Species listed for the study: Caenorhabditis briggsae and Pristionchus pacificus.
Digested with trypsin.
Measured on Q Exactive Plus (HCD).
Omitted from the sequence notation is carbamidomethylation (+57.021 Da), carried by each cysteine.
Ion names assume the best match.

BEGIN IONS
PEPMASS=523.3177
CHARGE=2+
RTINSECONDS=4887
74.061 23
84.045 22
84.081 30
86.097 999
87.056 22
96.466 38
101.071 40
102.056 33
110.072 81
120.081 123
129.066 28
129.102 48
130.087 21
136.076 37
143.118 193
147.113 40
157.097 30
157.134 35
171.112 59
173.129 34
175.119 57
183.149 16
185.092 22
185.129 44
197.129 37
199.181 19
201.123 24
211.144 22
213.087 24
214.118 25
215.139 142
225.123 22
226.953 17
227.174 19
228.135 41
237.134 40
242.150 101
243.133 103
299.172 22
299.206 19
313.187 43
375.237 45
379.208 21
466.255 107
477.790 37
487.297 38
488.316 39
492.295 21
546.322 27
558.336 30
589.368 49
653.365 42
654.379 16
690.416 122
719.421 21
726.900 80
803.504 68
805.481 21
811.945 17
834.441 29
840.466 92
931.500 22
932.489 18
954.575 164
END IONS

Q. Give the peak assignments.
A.
74.061  imm(T)
84.045  imm(E-18)
86.097  imm(L/I)
102.056  a1
173.129  int(LS-28)
175.119  y1
199.181  int(LI-28)
201.123  int(LS)
215.139  a2
225.123  b2-18
227.174  int(LI)
243.133  b2
375.237  y3
488.316  y4
589.368  y5
690.416  y6
803.504  y7

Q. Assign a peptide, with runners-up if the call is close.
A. ELITTILSR
Certainty: 99%

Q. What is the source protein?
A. AP complex subunit sigma (WBGene00098957, A0A454XP50, Pristionchus pacificus), residues 34 to 42.

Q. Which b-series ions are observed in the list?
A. b2.

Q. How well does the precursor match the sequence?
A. The theoretical value, m/z 523.3162, yields a relative error of +2.8 ppm.

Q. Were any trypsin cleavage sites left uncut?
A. There are none.